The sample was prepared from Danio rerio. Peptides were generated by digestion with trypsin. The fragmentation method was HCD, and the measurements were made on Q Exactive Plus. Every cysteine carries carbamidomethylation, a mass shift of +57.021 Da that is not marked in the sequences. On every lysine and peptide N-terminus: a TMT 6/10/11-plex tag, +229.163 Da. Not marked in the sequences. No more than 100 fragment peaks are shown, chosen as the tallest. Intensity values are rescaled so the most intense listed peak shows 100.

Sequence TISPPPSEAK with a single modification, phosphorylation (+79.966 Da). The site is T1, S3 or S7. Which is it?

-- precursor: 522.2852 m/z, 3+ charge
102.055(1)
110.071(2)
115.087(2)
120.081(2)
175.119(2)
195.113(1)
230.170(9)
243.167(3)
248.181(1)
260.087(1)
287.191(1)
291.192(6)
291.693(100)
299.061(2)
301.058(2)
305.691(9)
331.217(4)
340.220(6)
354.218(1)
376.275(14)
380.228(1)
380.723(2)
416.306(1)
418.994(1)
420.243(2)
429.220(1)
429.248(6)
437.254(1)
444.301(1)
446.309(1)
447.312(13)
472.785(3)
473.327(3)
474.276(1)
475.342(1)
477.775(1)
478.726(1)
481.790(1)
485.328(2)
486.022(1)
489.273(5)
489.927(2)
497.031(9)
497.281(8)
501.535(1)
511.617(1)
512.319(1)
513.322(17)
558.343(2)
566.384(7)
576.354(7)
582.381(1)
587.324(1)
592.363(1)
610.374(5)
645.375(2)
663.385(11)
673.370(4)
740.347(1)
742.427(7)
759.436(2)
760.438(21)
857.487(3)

The ions b1 at 331.217 and b2 at 444.301 fit S3 and not T1. The assignment to S3 agrees with y6^2 at 429.248, y4 at 663.385 and y5 at 760.438, while the assignment to S7 does not. The modification is assigned to S3: TIS[Phospho]PPPSEAK.

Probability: 0.99
Peaks accounted for:
376.275: y1
447.312: y2
576.354: y3
663.385: y4
760.438: y5
380.723: y5^2
857.487: y6
429.248: y6^2
477.775: y7^2
331.217: b1
444.301: b2
558.343: y3-H2O
645.375: y4-H2O
742.427: y5-H2O
420.243: y6-H2O^2
513.322: b3-H3PO4
610.374: b4-H3PO4
416.306: a2
102.055: imm(E)
230.170: cleaved tag